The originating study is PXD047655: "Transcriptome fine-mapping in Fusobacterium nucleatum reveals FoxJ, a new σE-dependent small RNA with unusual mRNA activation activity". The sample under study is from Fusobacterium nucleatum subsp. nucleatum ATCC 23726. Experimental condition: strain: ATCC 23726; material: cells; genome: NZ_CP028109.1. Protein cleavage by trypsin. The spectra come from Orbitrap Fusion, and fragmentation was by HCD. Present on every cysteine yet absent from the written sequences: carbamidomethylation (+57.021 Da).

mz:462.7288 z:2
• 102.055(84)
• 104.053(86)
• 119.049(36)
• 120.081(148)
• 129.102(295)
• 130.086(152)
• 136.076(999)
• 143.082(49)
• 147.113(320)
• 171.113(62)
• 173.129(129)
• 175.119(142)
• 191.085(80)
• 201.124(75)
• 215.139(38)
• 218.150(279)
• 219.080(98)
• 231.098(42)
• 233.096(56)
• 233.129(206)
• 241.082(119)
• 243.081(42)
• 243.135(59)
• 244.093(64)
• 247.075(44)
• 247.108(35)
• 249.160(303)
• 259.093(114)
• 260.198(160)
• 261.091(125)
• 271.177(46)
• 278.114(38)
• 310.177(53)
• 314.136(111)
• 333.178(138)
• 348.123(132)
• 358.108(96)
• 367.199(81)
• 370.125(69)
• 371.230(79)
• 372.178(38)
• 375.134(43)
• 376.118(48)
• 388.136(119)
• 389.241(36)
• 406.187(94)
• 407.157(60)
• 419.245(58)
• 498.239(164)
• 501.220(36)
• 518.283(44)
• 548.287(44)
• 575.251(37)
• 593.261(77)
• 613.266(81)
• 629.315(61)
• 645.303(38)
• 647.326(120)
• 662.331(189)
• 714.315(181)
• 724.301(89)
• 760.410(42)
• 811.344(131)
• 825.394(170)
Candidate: IPTDMGYK (near certain)
Mods: none
Chemical formula: C41H65N9O13S
Calculated monoisotopic mass: 923.4423 Da
Share of listed intensity explained: 38%
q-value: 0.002
Source protein: Heat-inducible transcription repressor HrcA (hrcA, Q8RH08)
Order taken from the database: none
Fragment annotation:
y1 147.113
y2 310.177
y3 367.199
y4 498.239
y5 613.266
y6 714.315
y7 2+ 406.187
y1-H2O 129.102
y1-NH3 130.086
int PTD 314.136
int TDM 348.123
immonium M 104.053
immonium Y 136.076